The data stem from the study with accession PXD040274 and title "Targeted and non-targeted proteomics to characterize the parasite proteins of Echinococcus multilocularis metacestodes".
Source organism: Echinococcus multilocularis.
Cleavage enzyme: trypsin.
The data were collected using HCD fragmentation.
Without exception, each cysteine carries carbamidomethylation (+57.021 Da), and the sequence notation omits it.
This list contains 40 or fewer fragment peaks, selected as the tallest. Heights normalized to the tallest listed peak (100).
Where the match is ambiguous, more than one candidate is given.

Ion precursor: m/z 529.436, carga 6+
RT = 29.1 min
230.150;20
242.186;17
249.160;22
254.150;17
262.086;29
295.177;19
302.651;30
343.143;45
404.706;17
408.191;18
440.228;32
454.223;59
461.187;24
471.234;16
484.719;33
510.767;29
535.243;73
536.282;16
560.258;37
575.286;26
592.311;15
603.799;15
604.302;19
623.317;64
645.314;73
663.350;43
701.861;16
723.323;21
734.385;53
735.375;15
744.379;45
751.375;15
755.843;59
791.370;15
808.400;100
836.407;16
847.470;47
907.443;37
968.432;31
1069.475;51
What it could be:
#1 ALADHHVYLEGTLLKPNMVTCGQSCTKK, probable
Modified residues: only the fixed ones | Cleavages seen: 13 of 27 | Residues the ladder does not order: A1-H6, T12-K15, P16-V19, C25-K28
Labelled peaks:
230.150 int TK
242.186 int LK
262.086 int TC
343.143 int PNM
404.706 y7^2
454.223 b8^2
461.187 int ADHH
484.719 y8^2
510.767 b9^2
535.243 y9^2
536.282 y4
575.286 b10^2
603.799 b11^2
604.302 b11^2 13C
623.317 y5
645.314 b6
701.861 b13-H2O^2
744.379 b7
751.375 y6
755.843 y13^2
791.370 y7-NH3
808.400 y7
907.443 b8
968.432 y8
1069.475 y9